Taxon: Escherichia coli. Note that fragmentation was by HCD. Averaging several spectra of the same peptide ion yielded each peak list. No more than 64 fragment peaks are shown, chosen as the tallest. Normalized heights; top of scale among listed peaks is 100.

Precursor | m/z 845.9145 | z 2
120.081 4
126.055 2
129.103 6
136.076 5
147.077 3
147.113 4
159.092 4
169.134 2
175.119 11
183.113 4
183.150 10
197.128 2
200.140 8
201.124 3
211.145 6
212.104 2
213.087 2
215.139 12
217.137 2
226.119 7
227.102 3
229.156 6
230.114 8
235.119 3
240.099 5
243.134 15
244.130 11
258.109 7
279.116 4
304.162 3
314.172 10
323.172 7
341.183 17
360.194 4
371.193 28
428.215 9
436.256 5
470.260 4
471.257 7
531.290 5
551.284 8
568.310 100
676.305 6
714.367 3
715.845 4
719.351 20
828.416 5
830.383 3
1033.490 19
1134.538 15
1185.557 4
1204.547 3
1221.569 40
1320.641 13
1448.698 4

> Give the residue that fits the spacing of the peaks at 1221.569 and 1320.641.
The match is valine (V): gap 99.072, residue mass 99.068.

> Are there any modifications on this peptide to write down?
No modification to report.

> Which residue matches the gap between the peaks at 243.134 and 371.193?
The gap comes to 128.059. The residue that fits is glutamine (Q), residue mass 128.059.

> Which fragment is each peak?
m/z 175.119: y(1) +R
m/z 304.162: y(2) +E
m/z 531.290: y(4) +NL
m/z 719.351: y(6) +GM
m/z 1033.490: y(8) +WQ
m/z 1134.538: y(9) +T
m/z 1221.569: y(10) +S
m/z 1320.641: y(11) +V
m/z 1448.698: y(12) +Q
m/z 243.134: b(2) +IE
m/z 371.193: b(3) +Q
m/z 470.260: b(4) +V
m/z 830.383: y(7)-17
m/z 1204.547: y(10)-17
m/z 715.845: y(12)-18^2
m/z 215.139: a(2)
m/z 159.092: imm. W

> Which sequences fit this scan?
IEQVSTWQGMNLER, 99%